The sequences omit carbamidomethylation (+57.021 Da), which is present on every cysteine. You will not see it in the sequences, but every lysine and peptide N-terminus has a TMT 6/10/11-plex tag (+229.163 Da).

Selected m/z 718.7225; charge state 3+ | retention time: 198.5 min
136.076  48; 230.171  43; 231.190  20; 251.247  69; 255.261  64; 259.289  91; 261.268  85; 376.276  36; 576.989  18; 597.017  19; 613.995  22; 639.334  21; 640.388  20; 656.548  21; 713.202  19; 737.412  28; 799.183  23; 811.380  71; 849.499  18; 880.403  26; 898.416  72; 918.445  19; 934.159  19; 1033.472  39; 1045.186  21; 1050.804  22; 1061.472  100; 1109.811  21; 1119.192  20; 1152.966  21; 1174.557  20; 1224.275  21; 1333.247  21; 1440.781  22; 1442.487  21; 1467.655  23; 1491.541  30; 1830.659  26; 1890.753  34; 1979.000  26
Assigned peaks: 376.28 y1 +K; 640.39 y3 +TY; 639.33 b3 +FFD; 811.38 b5 +GD; 898.42 b6 +S; 1061.47 b7 +Y; 1174.56 b8 +I; 849.50 y5-H2O; 880.40 b6-H2O; 136.08 immonium Y; 230.17 whole tag
First choice: FFDGDSYIILNTYK
ID confidence: very strong, 99%
Formula: C97[13C]8H154N18[15N]2O28
Share of listed intensity explained: 35%
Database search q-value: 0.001
Protein's organism: Mytilus galloprovincialis
Measured neutral mass: 2153.146 Da
Order taken from the database: F1-D3, G4-D5, I9-N11, T12-Y13

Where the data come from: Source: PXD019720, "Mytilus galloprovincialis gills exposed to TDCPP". Sample species: Mytilus galloprovincialis. Sample conditions: run type: fraction series; material: gills; mixed conditions: control, solvent control (acetone) and TDCPP 10 µg/L at 7 and 28 days; extract: high pH reversed-phase peptide fraction; fraction: fraction 7. For digestion, trypsin was used. The experiment used LTQ Orbitrap Elite as its mass spectrometer.